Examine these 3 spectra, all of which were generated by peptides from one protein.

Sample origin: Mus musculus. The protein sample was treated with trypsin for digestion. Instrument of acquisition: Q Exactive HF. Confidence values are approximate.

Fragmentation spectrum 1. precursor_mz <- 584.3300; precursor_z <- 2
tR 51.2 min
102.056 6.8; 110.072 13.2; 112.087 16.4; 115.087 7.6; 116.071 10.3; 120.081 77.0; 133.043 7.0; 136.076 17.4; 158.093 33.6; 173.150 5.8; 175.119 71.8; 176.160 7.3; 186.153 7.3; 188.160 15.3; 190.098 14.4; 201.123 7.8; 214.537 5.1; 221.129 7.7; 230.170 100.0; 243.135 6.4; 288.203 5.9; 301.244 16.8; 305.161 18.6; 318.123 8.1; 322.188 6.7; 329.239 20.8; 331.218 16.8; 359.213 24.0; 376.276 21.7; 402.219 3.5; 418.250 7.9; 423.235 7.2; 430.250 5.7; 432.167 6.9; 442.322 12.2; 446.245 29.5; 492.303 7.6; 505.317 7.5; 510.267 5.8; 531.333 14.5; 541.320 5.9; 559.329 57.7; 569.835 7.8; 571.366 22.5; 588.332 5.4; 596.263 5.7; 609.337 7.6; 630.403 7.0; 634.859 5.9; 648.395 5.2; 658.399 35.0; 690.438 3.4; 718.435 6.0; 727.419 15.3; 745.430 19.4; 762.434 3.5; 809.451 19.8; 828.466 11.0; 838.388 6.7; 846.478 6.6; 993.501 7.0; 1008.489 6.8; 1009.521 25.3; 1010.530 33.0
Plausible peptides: {"(tmt)-ESLVSTFR": "90%"}
Labelled peaks: intact tag 230.170, Imm-F 120.081, y1 175.119, b3 559.329, b4 658.399, y1-NH3 158.093, b2 446.245, b1 359.213, y7 809.451, b5 745.430, y2-NH3 305.161, a1 331.218, Imm-R-NH3 112.087, b5-H2O 727.419, a3 531.333, b6-H2O 828.466, a2 418.250, int SL 201.123, y5 609.337, y3 423.235, a4 630.403, Imm-E 102.056, y2 322.188, b6 846.478, b3-H2O 541.320, y4 510.267
Looks chimeric with: (tmt)-VLEFNC(cam)R [z=2] - b2 442.322, b3 571.366, y4 596.263, b4 718.435, y6 838.388

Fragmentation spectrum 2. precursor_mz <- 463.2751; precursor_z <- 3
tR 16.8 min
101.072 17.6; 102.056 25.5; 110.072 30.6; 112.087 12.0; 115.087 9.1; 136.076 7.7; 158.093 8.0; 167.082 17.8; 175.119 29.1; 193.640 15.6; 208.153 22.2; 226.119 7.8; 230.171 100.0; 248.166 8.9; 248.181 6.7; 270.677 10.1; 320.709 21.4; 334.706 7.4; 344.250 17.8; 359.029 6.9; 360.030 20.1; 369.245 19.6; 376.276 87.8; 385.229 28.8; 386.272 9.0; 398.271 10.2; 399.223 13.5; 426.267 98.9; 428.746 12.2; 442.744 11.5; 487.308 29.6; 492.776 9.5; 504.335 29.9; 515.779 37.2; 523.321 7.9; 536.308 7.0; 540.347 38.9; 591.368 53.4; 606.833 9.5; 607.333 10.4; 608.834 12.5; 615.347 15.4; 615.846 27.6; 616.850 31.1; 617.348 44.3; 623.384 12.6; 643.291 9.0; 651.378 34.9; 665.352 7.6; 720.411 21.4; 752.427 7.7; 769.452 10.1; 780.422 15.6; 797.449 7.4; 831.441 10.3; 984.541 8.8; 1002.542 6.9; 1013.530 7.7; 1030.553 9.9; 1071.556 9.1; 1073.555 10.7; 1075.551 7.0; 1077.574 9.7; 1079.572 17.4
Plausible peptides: {"(tmt)-RGPQESQK(tmt)": "99%"}
Labelled peaks: intact tag 230.171, b2-NH3 426.267, y1 376.276, y3 591.368, b3 540.347, b4-NH3 651.378, y2 504.335, y2-NH3 487.308, Imm-E 102.056, y4 720.411, Imm-Q 101.072, b5-NH3 780.422, b1^2+ 193.640, b5^2+ 399.223, Imm-R-NH3 112.087, b6^2+ 442.744, y5-NH3 831.441, b3^2+ 270.677, a5 769.452, b1 386.272, y7-H2O 984.541, b3-NH3 523.321, int PQ 226.119, b4^2+ 334.706, b5 797.449, y7 1002.542

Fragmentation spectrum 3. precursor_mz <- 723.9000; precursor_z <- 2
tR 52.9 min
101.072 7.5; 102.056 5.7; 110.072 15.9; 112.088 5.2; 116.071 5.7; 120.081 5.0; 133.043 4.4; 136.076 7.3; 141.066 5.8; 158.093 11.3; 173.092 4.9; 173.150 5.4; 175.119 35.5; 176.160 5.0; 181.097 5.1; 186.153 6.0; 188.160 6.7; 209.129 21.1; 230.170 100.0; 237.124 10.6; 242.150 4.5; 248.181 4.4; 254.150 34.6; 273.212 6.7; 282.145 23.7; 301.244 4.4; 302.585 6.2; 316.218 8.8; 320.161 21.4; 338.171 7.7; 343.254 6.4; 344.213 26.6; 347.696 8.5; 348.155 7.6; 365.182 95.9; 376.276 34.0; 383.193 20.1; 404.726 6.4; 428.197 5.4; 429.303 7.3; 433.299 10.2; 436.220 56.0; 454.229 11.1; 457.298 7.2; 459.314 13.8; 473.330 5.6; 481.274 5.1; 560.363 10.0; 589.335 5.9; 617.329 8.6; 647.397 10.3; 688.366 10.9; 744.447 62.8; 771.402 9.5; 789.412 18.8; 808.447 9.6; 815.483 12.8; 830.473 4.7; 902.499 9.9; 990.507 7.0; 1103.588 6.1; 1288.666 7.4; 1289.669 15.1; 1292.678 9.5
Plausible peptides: {"(tmt)-NIC(cam)ATLLQER": "99%"}
Labelled peaks: intact tag 230.170, y1 175.119, b1 344.213, b5 789.412, y1-NH3 158.093, b4 688.366, b6 902.499, b5-H2O 771.402, a1 316.218, b3 617.329, Imm-Q 101.072, a2 429.303, b2 457.298, y8 990.507, y9 1103.588, a3 589.335, Imm-E 102.056, Imm-R-NH3 112.088, y7 830.473, Imm-C(cam) 133.043

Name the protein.
F-box only protein 40 (Fbxo40, P62932).

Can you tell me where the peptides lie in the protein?
RGPQESQK (268-275), NICATLLQER (607-616), ESLVSTFR (695-702).

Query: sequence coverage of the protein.
26 of the 710 residues, or 4%.